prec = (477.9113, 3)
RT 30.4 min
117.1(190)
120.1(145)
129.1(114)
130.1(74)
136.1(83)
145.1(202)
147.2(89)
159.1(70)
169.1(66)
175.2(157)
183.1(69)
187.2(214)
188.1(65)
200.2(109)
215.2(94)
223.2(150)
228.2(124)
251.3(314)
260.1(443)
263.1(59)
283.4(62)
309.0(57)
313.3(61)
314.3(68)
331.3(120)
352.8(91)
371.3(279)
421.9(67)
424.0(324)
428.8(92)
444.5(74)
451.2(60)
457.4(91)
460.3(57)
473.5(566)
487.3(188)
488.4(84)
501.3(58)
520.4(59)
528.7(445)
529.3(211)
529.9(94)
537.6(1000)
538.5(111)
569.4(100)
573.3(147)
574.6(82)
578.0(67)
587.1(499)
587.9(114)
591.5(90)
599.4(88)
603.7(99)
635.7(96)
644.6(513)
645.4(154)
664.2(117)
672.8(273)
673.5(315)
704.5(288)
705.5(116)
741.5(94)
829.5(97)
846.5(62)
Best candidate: SGDVQVTEDAVRR - 99%
PTMs: none
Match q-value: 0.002
From protein: General transcription factor IIF subunit 1 (GTF2F1, P35269)
Protein positions: 449-461
Precursor neutral mass: 1430.712 Da
Order taken from the database: T7-E8, A10-V11
Annotated peaks: [(537.6, "y9++"), (473.5, "y8++"), (644.6, "y11++"), (587.1, "y10++"), (260.1, "b3"), (424.0, "y7++"), (251.3, "y4++"), (672.8, "y12++"), (145.1, "b2"), (117.1, "a2"), (487.3, "b5"), (175.2, "y1"), (331.3, "y2"), (829.5, "y7-NH3"), (457.4, "b9-H2O++"), (599.4, "y5-NH3"), (488.4, "b5 13C"), (314.3, "y2-NH3"), (578.0, "y10-H2O++"), (846.5, "y7"), (313.3, "y2-H2O"), (501.3, "y4"), (309.0, "y5++")]

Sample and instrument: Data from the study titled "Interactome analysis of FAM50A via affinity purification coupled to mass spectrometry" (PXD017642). The sample material stems from Homo sapiens. The peptides come from proteins digested with trypsin. Fragmentation by HCD; spectra measured on Orbitrap Fusion. The fragment scans are low resolution (about ±0.5 m/z).